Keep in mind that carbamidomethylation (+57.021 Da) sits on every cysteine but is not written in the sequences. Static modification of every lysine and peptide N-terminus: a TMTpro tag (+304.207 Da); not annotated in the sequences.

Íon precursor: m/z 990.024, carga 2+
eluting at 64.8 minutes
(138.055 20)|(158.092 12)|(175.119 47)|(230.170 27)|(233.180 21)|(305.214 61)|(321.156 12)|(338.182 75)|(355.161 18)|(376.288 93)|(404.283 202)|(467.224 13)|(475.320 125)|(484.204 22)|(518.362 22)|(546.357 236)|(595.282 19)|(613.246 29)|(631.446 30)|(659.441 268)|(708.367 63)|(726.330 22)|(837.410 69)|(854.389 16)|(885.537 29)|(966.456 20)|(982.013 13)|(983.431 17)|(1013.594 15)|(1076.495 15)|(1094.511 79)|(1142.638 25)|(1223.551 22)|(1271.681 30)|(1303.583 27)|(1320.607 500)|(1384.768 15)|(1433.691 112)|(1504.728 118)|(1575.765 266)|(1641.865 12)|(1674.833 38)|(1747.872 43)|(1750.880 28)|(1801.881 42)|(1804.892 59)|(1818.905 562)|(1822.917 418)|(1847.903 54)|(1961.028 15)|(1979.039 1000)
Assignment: VAALPEQEELQEYR (confidence 99%)
PTMs: only the fixed ones
Molecular formula: C81[13C]7H140N20[15N]2O29
Monoisotopic mass: 1978.0332 Da
Backbone bonds with an ion: 13 of 13
Precursor neutral mass: 1978.033 Da
Labelled peaks: {"parent": 1979.039, "y10": 1320.607, "b4": 659.441, "y13": 1575.765, "b3": 546.357, "b1": 404.283, "b2": 475.320, "y12": 1504.728, "y11": 1433.691, "a1": 376.288, "y8": 1094.511, "y2": 338.182, "y6": 837.410, "y5": 708.367, "intact tag": 305.214, "y1": 175.119, "a4": 631.446, "b9": 1271.681, "internal-PEQEE": 613.246, "b6": 885.537, "y10-NH3": 1303.583, "b8": 1142.638, "internal-PEQEEL": 726.330, "a3": 518.362, "internal-PEQE": 484.204, "y9": 1223.551, "y7": 966.456, "y4": 595.282, "internal-PEQ": 355.161, "b7": 1013.594, "y8-H2O": 1076.495, "b10": 1384.768, "y3": 467.224, "y2-NH3": 321.156, "b12": 1641.865, "y1-NH3": 158.092}

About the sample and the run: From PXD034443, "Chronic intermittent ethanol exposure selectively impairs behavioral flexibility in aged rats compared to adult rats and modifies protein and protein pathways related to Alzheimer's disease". Sample source (organism): Rattus norvegicus. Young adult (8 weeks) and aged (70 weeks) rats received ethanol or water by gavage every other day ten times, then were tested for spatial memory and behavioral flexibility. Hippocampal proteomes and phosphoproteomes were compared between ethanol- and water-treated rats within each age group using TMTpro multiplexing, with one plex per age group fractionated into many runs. Recorded for this sample: material: hippocampus; time: aged (70 weeks old at start); tmt mix: ethanol gavage and water gavage rats; fraction: 13. Digestion enzyme: trypsin. Spectra were acquired on Q Exactive HF.